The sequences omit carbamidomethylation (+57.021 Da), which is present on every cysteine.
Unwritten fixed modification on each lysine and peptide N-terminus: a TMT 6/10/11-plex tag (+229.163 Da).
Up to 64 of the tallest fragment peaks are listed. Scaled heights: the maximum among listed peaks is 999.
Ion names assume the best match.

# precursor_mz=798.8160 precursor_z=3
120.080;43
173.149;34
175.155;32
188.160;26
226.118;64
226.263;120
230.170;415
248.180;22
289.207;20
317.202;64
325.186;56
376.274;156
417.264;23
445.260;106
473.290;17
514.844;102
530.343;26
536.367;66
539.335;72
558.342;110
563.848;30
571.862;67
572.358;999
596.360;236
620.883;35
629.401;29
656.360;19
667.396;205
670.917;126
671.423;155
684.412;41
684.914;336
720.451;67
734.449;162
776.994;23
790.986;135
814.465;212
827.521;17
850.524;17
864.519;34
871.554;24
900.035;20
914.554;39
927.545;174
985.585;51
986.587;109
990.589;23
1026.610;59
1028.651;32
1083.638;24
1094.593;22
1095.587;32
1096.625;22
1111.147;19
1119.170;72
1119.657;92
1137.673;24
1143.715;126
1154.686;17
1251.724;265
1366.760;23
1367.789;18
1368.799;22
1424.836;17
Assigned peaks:
- 376.274: y1
- 539.335: y2
- 596.360: y3
- 667.396: y4
- 814.465: y5
- 927.545: y6
- 1026.610: y7
- 1154.686: y8
- 1251.724: y9
- 1366.760: y10
- 317.202: b1
- 445.260: b2
- 558.342: b3
- 671.423: b4
- 514.844: b5^2+
- 1143.715: b6
- 572.358: b6^2+
- 620.883: b7^2+
- 1368.799: b8
- 684.914: b8^2+
- 734.449: b9^2+
- 790.986: b10^2+
- 864.519: b11^2+
- 900.035: b12^2+
- 563.848: b6-NH3^2+
- 289.207: a1
- 417.264: a2
- 530.343: a3
- 226.118: internal PQ
- 325.186: internal PQV
- 473.290: internal KD
- 120.080: F immonium
- 230.170: intact tag
Potential peptides: {"SQLLKDPQVLFAGYK": 0.99}
PTMs: only the fixed ones | Mass error: -1.2 ppm | Explained intensity: 77% | Cleavages seen: 14 of 14 | Residues the ladder does not order: none

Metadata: Biological source: Homo sapiens. Digestion protease: trypsin. Fragmentation was carried out by HCD, with Orbitrap Fusion as the instrument.